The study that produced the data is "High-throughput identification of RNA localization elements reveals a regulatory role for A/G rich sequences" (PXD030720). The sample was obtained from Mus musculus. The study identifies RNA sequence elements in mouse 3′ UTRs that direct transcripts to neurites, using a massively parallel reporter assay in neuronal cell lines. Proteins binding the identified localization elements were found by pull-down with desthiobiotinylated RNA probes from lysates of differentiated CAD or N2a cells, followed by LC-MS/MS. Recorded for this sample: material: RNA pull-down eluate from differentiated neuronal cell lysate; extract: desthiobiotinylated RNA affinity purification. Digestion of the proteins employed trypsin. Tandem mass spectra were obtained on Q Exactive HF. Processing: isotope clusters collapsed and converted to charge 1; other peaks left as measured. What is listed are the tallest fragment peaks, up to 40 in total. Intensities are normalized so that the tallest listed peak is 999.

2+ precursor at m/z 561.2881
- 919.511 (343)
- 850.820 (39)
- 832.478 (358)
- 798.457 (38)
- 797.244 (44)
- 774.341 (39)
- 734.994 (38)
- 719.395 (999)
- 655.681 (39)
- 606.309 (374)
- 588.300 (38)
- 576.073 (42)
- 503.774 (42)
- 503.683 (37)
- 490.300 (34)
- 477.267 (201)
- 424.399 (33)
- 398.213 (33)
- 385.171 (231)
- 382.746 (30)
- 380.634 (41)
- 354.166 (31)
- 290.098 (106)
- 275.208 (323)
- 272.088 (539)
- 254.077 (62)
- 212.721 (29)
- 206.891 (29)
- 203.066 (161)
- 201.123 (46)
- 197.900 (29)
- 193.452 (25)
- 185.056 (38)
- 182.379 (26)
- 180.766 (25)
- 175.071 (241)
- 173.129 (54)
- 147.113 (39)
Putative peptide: DSSLLESDKK
Conf.: very high, 99%
Modifications: none | Formula: C46H80N12O20 | Error: +0.4 ppm | Explained intensity: 85% | Bonds covered: 8 of 9 | Species: Mus musculus | Residues the ladder does not order: S7-D8
What each peak is:
- 919.511 (343) y8
- 850.820 (39) ?
- 832.478 (358) y7
- 798.457 (38) ?
- 797.244 (44) ?
- 774.341 (39) ?
- 734.994 (38) ?
- 719.395 (999) y6
- 655.681 (39) ?
- 606.309 (374) y5
- 588.300 (38) y5-18
- 576.073 (42) ?
- 503.774 (42) y9^2+
- 503.683 (37) ?
- 490.300 (34) ?
- 477.267 (201) y4
- 424.399 (33) ?
- 398.213 (33) ?
- 385.171 (231) b4-18
- 382.746 (30) ?
- 380.634 (41) ?
- 354.166 (31) ?
- 290.098 (106) b3
- 275.208 (323) y2
- 272.088 (539) b3-18
- 254.077 (62) ?
- 212.721 (29) ?
- 206.891 (29) ?
- 203.066 (161) b2
- 201.123 (46) SL internal
- 197.900 (29) ?
- 193.452 (25) ?
- 185.056 (38) b2-18
- 182.379 (26) ?
- 180.766 (25) ?
- 175.071 (241) a2
- 173.129 (54) SL-28 internal
- 147.113 (39) y1